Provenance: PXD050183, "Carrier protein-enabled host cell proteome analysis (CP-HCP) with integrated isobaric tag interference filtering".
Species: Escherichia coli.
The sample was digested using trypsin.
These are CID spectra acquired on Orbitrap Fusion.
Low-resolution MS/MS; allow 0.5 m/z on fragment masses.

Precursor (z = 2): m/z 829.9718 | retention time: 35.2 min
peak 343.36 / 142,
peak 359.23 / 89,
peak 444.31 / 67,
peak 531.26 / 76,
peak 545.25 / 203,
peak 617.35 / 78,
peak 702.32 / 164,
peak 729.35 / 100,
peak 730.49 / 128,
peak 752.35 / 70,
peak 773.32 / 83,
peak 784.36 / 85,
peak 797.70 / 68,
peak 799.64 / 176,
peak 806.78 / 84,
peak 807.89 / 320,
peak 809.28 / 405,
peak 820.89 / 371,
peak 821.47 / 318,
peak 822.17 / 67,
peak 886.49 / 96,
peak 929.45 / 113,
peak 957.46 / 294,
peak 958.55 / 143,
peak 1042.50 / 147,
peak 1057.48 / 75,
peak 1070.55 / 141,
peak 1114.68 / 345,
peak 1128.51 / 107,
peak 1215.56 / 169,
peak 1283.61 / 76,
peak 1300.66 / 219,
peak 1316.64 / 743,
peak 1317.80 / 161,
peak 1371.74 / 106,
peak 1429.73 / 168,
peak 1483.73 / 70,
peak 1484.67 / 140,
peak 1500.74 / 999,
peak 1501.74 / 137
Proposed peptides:
1. (tmt)-ITGNNVEITEALR	99%
Elemental formula: C68[13C]4H124N19[15N]O24; Theoretical neutral mass: 1657.9202 Da; Precursor mass error: +5.3 ppm; From protein: Ribosome hibernation promoting factor (hpf, P0AFX2); Location: 5-17; Taxon: Escherichia coli; Measured neutral mass: 1657.929 Da; Specificity: one end was not made by the enzyme; Order not shown by the fragments: G3-N5, V6-E7, T9-E10
Peak labels:
359.23: y3 +ALR
702.32: y6 +ITE
1215.56: y11
1316.64: y12 +T
444.31: b2 +(tmt)-IT
729.35: b5 +GNN
957.46: b7 +VE
1070.55: b8 +I
1300.66: b10 +TE
1371.74: b11 +A
1484.67: b12 +L
1283.61: b10-NH3
929.45: a7
820.89: p-H2O 2+
958.55: b7 13C
1317.80: y12 13C